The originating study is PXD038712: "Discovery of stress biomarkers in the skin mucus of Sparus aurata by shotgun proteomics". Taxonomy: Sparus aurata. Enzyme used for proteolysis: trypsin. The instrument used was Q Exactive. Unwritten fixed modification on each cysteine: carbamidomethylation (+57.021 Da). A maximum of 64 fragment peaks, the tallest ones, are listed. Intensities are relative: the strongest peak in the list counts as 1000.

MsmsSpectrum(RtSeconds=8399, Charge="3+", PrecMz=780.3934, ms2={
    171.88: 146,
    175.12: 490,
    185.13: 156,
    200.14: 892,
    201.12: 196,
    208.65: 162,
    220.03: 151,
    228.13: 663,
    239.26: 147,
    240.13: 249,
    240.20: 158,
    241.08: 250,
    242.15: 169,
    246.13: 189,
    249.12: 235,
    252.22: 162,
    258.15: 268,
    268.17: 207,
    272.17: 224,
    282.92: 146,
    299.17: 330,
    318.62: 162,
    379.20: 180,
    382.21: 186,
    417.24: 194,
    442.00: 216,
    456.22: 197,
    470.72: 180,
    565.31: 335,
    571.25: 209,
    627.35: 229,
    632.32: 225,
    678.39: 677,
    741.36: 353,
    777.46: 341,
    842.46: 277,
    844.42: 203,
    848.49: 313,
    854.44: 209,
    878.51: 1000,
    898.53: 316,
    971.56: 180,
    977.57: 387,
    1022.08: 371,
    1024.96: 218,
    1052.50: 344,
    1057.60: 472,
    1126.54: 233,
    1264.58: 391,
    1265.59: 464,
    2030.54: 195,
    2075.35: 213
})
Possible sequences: {"QGQYSPMAIEEQVTVIYAGVR": "fairly high"}
Molecular formula: C103H163N27O33S
Monoisotopic mass: 2338.1627 Da
Matched intensity: 26%
Cleavages seen: 6 of 20
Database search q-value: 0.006
Measured neutral mass: 2338.158 Da
Labelled peaks: y_1 175.12; int AGV 228.13; y_5 565.31; y_6 678.39; y_7 777.46; y_8 878.51; y_9 977.57